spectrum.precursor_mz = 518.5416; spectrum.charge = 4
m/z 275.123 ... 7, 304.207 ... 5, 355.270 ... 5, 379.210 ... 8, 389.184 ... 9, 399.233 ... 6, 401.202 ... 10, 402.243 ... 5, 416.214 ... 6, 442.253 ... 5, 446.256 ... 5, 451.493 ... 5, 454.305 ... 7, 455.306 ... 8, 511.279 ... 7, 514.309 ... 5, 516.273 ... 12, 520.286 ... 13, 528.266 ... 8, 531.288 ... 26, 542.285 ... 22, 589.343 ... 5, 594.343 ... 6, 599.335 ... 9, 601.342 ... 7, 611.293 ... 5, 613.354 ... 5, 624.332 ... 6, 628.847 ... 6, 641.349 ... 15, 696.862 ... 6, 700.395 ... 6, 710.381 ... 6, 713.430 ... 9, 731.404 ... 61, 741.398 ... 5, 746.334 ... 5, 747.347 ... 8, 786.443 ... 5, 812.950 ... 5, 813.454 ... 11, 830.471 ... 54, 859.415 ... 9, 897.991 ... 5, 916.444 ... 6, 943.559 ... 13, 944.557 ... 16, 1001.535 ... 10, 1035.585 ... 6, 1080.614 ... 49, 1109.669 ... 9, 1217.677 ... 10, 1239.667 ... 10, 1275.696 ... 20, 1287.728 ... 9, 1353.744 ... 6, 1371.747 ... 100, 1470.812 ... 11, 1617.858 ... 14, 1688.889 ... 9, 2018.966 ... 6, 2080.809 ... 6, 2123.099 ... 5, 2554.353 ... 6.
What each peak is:
m/z 402.243: y3+
m/z 531.288: y4+
m/z 731.404: y6+
m/z 830.471: y7+
m/z 943.559: y8+
m/z 1080.614: y9+
m/z 1217.677: y10+
m/z 1371.747: y12+
m/z 1470.812: y13+
m/z 1617.858: y14+
m/z 1688.889: y15+
m/z 454.305: b5+
m/z 601.342: b6+
m/z 700.395: b7+
m/z 813.454: y7-NH3+
m/z 628.847: y11-H2O++
m/z 1353.744: y12-H2O+
m/z 275.123: int. HH
m/z 389.184: int. GLAM(ox)
m/z 542.285: int. PGHHI
m/z 641.349: int. PGHHIV
ID: VLGLAM(ox)VPGHHIVSIEVQR
Chance of being right: 0.99
Mods: oxidation on M6 | Theoretical neutral mass: 2070.1408 Da | Error: -1.7 ppm | Share of listed intensity explained: 58% | Bonds covered: 11 of 18 | Species: Mus musculus | Neutral mass: 2070.137 Da | Order taken from the database: V1-L4, P8-G9, S14-I15, V17-R19

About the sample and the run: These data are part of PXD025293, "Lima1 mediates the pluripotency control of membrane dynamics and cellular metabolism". The sample was taken from Mus musculus. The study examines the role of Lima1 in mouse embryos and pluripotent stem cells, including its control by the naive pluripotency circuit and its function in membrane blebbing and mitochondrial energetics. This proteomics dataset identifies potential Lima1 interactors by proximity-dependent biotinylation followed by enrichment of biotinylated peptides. Experimental condition: treatment: proximity-dependent biotinylation of Lima1 interactors; extract: anti-biotin antibody enrichment of biotinylated peptides. The proteins underwent trypsin digestion. Instrument: timsTOF Pro. Fragment peaks have been charge-reduced to 1+ wherever their charge could be determined.